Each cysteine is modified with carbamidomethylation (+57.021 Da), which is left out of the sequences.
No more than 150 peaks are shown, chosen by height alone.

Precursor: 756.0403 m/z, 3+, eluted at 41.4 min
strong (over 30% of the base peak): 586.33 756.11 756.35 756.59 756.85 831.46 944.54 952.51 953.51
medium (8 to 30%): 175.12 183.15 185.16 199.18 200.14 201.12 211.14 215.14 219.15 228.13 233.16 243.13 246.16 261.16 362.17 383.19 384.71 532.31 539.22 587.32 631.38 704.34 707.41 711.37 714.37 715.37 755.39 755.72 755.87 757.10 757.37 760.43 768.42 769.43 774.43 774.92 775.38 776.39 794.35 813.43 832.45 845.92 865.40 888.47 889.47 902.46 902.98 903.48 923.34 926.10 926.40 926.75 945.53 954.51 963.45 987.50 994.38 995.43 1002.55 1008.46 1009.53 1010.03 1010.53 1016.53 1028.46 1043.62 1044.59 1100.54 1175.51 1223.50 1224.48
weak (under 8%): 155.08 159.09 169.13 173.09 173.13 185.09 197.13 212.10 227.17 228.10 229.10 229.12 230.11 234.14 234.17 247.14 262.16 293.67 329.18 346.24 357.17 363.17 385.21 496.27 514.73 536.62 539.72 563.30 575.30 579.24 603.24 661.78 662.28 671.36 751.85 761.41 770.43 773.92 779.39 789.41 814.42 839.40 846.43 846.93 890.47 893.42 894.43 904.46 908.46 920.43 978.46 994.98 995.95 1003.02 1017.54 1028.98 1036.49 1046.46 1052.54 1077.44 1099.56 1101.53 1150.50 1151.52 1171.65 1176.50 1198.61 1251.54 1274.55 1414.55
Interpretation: LPMFGCTDATQ[+0.9840]VLAEVGEAKK (toss-up, 55%) / LPMFGCTDATQVLAEVGEAKK at M+1 (long shot, 10%)
The 1 Da shift has two readings: isotope or deamidation.
Neutral mass: 2265.099 Da
Assignments (top candidate): 183.15: a2, 211.14: b2, 346.24: y3, 532.31: y5, 631.38: y6, 760.43: y7, 814.42: y8-NH3, 831.46: y8, 832.45: y8 13C, 944.54: y9, 1043.62: y10, 1223.50: b11

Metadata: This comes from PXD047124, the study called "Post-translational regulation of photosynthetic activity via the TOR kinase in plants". The origin of the sample is Nicotiana benthamiana. Sample details: material: leaf; treatment: vehicle (DMSO). Proteins were proteolysed with trypsin. The spectra come from Q Exactive, and fragmentation was by HCD.